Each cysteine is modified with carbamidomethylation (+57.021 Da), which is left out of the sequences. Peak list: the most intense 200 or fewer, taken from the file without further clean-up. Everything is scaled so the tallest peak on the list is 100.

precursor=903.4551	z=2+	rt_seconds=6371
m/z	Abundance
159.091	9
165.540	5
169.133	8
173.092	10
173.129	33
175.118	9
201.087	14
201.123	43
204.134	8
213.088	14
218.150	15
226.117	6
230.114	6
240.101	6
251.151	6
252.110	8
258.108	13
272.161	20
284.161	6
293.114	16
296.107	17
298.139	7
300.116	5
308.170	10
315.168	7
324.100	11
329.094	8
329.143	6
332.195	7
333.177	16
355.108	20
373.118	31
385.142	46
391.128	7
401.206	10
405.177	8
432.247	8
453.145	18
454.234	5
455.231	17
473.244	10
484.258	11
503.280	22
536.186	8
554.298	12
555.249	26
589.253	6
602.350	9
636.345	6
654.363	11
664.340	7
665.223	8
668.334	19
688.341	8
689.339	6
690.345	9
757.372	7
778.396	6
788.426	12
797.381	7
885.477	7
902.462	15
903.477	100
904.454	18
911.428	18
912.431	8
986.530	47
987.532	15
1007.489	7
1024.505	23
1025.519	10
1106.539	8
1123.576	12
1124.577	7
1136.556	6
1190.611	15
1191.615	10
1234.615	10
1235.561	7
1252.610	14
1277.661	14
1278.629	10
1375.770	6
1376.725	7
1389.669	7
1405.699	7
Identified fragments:
imm W	159.091
a2	173.129
b2	201.123
y2	218.150
b3	272.161
y3-H2O	315.168
int AEQ	329.143
y3	333.177
b4	401.206
y4	432.247
int PTWV	484.258
y5	503.280
y6	602.350
int PTWVAV	654.363
y7	788.426
y9	986.530
y9 M+1	987.532
y11	1190.611
y11 M+1	1191.615
y12	1277.661
y13	1405.699
Interpretation: SLAEQSGFPTWVAVDAK
Confidence: confident, 99%
Next best: -
Calculated mass: 1804.8996 Da; Explained intensity: 30%; Cleavages seen: 12 of 16; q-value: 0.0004; From protein: Small ribosomal subunit protein uS4 (rpsD, Q1LI62); Measured neutral mass: 1804.896 Da; Residues whose order the peaks leave open: S1-L2, G7-F8, P9-T10, A16-K17

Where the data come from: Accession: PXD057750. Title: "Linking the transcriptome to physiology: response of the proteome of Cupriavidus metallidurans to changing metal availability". The sample material stems from Cupriavidus metallidurans CH34. Conditions of this sample: medium: Tris-buffered mineral salt medium with sodium gluconate. Digestion enzyme: trypsin. Instrument and fragmentation method: Orbitrap Exploris 480, HCD.